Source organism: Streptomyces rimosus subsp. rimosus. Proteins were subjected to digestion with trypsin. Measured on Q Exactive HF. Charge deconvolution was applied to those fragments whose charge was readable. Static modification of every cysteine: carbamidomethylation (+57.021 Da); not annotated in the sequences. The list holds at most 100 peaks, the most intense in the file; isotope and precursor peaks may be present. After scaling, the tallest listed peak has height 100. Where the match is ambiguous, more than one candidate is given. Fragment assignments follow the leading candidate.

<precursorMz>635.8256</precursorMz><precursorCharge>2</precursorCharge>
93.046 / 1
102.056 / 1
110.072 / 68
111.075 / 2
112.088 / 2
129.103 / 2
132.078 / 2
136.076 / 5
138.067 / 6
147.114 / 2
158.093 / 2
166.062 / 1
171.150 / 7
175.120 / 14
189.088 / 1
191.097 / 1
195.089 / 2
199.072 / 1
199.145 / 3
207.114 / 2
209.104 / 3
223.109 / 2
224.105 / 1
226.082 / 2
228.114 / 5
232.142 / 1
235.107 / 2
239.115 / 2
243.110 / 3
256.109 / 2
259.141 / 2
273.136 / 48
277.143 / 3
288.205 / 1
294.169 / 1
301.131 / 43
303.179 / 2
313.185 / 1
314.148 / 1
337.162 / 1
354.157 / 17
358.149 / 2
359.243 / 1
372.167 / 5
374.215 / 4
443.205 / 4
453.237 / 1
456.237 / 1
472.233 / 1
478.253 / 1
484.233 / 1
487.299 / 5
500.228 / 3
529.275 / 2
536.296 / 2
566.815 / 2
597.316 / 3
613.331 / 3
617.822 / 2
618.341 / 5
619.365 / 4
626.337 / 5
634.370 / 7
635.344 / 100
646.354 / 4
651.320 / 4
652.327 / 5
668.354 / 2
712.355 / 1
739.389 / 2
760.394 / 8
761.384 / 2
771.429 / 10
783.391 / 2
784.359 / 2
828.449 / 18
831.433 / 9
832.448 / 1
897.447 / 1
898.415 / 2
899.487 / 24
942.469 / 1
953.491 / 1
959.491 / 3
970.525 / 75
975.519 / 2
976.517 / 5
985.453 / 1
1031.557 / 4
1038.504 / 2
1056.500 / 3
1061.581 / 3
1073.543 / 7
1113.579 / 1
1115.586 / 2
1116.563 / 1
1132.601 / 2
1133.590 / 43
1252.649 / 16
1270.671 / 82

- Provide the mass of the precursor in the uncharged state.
  It is 1269.637 Da, since (m/z − 1.00728) × 2 gives that value.

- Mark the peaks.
  y1 = 175.120, y2 = 232.142, y3 = 303.179, y4 = 374.215, y5 = 487.299, y7 = 771.429, y8 = 828.449, y9 = 899.487, y10 = 970.525, y11 = 1133.590, b2 = 301.131, b3 = 372.167, b4 = 443.205, b5 = 500.228, b7 = 784.359, b8 = 897.447, y1-NH3 = 158.093, y10-NH3 = 953.491, y11-NH3 = 1116.563, b3-H2O = 354.157, a2 = 273.136, a5 = 472.233, int. GH = 195.089, int. YA-CO = 207.114, int. YA = 235.107, int. AAGH = 337.162, imm. H = 110.072, imm. R-NH3 = 112.088, imm. Y = 136.076, imm. H 13C = 111.075

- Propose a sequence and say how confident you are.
  HYAAGHFLAAGR (prob. 99%)